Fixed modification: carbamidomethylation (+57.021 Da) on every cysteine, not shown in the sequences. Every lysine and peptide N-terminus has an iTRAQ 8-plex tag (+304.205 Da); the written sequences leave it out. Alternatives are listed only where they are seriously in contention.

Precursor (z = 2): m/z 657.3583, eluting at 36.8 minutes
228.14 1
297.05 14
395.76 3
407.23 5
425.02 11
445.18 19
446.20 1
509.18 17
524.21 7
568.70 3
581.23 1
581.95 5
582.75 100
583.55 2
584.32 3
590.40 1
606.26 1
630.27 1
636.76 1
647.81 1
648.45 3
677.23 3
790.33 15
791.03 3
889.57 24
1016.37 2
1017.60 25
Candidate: TAEAIVQFM (99%)
Formula: C52[13C]7H96N13[15N]O17S | Monoisotopic mass: 1312.7004 Da | Error: +1.3 ppm | Share of listed intensity explained: 40% | Source protein: Protein disulfide-isomerase (PDI1, P17967) | Taxon: Saccharomyces cerevisiae | Precursor neutral mass: 1312.702 Da | Peptide ends: one end was not made by the enzyme | Stretches of unproven order: T1-E3, F8-M9
Fragment annotation:
y(2) 297.05
y(3)-H2O 407.23
y(3) 425.02
y(4) 524.21
b(3) 606.26
prec-H2O^2 648.45
b(4) 677.23
b(5) 790.33
b(6) 889.57
b(7) 1017.60

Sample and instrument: The sample analysed here came from Saccharomyces cerevisiae. Digestion protease: trypsin. Fragmentation used: CID. Fragment m/z values are accurate only to about 0.5.